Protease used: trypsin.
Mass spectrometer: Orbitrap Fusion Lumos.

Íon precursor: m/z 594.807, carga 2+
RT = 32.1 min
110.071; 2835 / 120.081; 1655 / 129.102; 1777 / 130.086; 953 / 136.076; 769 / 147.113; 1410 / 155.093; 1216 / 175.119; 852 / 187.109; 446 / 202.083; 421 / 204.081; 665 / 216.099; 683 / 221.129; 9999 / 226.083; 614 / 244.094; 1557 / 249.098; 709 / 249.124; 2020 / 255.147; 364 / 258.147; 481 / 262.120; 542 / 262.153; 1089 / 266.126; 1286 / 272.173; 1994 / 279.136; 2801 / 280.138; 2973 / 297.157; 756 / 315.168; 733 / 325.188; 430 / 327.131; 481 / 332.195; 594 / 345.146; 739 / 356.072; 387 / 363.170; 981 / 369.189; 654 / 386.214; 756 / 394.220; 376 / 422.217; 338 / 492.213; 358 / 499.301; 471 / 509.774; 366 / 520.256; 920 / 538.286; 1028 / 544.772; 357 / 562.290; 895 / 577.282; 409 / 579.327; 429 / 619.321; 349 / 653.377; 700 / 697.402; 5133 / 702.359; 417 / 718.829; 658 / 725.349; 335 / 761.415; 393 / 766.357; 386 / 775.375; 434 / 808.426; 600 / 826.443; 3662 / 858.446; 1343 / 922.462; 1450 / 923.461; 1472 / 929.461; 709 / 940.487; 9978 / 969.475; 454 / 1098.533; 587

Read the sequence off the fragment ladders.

Converting the precursor at m/z 594.807 (2+) to neutral mass gives 1187.599 Da.

y ladder, read from the C-terminal end, beginning with water plus a proton (19.018):
y1 175.119: +156.101 = R
y2 272.173: +97.054 = P
y3 386.214: +114.041 = N
y4 499.301: +113.087 = L/I
y6 697.402: +198.101 = a gap (could be P + T, in either order)
y7 826.443: +129.041 = E
y8 940.487: +114.044 = N
From the last y ion up to MH+: 248.12 = a gap (could be F + T, in either order)

b series | from N-terminus | start H+ (1.007):
b2 249.124: +248.117 = a gap (could be F + T, in either order)
b3 363.170: +114.046 = N
b4 492.213: +129.043 = E

Reading, N- to C-terminus: [248.117 Da]NE[198.101 Da]LNPR (unresolved stretches are given as masses). Mass does not tell L from I, so L stands for either.

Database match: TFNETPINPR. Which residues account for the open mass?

Gap 248.117 -> TF (248.116)
Gap 198.101 -> TP (198.100)
Calculated mass 1187.593 Da; observed 1187.599 Da.

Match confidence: 99%
Assignments:
mz,ion
175.119,y1 +R
272.173,y2 +P
386.214,y3 +N
499.301,y4 +I
697.402,y6 +TP
826.443,y7 +E
940.487,y8 +N
249.124,b2 +TF
363.170,b3 +N
492.213,b4 +E
255.147,y2-NH3
369.189,y3-NH3
579.327,y5-NH3
808.426,y7-H2O
923.461,y8-NH3
221.129,a2
216.099,int(NE-CO)
226.083,int(NE-H2O)
244.094,int(NE)
262.120,int(FN)
325.188,int(PIN)
120.081,imm F